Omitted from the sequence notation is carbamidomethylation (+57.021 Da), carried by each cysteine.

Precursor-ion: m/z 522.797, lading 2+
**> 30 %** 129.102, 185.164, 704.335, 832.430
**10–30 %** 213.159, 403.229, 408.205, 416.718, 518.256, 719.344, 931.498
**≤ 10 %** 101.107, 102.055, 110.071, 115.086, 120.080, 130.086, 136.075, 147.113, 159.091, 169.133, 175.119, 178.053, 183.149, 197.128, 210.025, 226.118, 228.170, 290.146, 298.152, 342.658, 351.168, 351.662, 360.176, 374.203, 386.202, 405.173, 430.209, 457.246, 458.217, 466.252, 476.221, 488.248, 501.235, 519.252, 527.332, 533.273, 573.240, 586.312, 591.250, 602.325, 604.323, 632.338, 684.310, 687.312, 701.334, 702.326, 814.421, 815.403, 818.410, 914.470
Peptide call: IVKWDRDL (99%)
Modifications: none | Monoisotopic mass: 1043.5764 Da | Intensity explained: 67% | Bond coverage: 6 of 7 | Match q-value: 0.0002 | Stretches of unproven order: R6-D7
Marked peaks: imm K = 101.107; imm W = 159.091; a2 = 185.164; b2 = 213.159; int VK = 228.170; y3-NH3 = 386.202; y3 = 403.229; y6-NH3 2+ = 408.205; y6 2+ = 416.718; int KWD = 430.209; b7 2+ = 457.246; int WDR = 458.217; y7 2+ = 466.252; y4 = 518.256; b4 = 527.332; int WDRD = 573.240; int KWDR = 586.312; y5-NH3 = 687.312; y5 = 704.335; y6-H2O = 814.421; y6-NH3 = 815.403; y6 = 832.430; y7-NH3 = 914.470; y7 = 931.498

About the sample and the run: The protease used was trypsin. The mass spectrometer was Orbitrap Exploris 480.